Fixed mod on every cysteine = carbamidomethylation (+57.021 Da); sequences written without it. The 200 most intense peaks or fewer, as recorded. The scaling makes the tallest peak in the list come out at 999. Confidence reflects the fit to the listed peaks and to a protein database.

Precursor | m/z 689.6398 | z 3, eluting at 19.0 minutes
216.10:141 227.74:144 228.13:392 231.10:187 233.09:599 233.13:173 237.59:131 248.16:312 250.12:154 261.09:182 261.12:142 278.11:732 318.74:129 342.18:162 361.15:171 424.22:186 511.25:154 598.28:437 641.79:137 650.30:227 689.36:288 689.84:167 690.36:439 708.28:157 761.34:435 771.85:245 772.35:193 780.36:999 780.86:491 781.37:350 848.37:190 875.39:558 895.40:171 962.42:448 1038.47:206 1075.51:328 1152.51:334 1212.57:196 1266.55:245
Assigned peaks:
mz,ion
248.16,y2 +TK
848.37,y7
962.42,y8 +N
1075.51,y9 +L
1212.57,y10 +H
650.30,y11++ +S
780.36,y13++ +PY
895.40,y15++ +TE
278.11,b2 +YN
641.79,y11-NH3++
771.85,y13-NH3++
261.09,b2-NH3
361.15,b3-H2O
250.12,a2
216.10,internal NT
228.13,internal LN
231.10,internal TE
233.13,internal PY-CO
261.12,internal PY
342.18,internal LNN
780.86,y13++ M+1
Peptide: YNTEPYSHLNNNNEETK [firm, 99%]
Monoisotopic mass: 2065.8977 Da
Error: -0.1 ppm
Backbone bonds with an ion: 8 of 16
Observed mass: 2065.898 Da

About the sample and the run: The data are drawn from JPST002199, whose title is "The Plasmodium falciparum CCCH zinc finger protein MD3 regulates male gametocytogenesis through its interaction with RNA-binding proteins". The study asks how the CCCH zinc finger protein MD3 controls male gametocyte development in Plasmodium falciparum. Proximity labelling (BioID) of MD3 in gametocytes, followed by mass spectrometry of the biotinylated proteins, was used to map its interaction network. Sample conditions: organism: Plasmodium falciparum. The proteins underwent trypsin digestion. The method of fragmentation was HCD.